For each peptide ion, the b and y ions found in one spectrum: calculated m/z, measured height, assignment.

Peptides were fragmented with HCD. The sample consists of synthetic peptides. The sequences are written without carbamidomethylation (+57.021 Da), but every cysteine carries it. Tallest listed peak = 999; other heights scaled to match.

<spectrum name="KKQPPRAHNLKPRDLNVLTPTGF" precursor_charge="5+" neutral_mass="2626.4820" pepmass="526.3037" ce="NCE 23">
<mz_array>129.10 166.09 223.11 324.16 421.21 665.06 702.75 736.43</mz_array>
<intensity_array>140 964 633 40 93 122 301 999</intensity_array>
<ion>"b2++" "y1" "y2" "y3" "y4" "b17+++" "b18+++" "b19+++"</ion>
</spectrum>

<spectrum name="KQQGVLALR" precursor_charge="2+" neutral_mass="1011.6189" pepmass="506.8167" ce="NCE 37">
<mz_array>175.12 236.67 257.16 288.20 359.24 385.22 472.32 541.31 571.39 628.41 654.39 725.43 756.47 838.51 884.53</mz_array>
<intensity_array>250 4 103 50 127 33 231 12 74 585 13 16 999 6 689</intensity_array>
<ion>"y1" "y4++" "b2" "y2" "y3" "b3" "y4" "b5" "y5" "y6" "b6" "b7" "y7" "b8" "y8"</ion>
</spectrum>

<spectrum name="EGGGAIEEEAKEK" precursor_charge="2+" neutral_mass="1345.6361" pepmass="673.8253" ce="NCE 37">
<mz_array>147.11 187.07 244.09 276.16 301.11 372.15 404.25 431.71 475.29 485.24 488.25 523.77 552.28 580.79 604.33 609.30 614.28 733.37 743.32 862.42 975.50 1046.54 1103.56 1160.58 1200.54 1217.60</mz_array>
<intensity_array>141 85 35 237 73 209 365 18 417 31 76 30 34 37 273 39 16 462 11 999 480 104 58 55 9 37</intensity_array>
<ion>"y1" "b2" "b3" "y2" "b4" "b5" "y3" "y7++" "y4" "b6" "y8++" "y9++" "y10++" "y11++" "y5" "y12++" "b7" "y6" "b8" "y7" "y8" "y9" "y10" "y11" "b12" "y12"</ion>
</spectrum>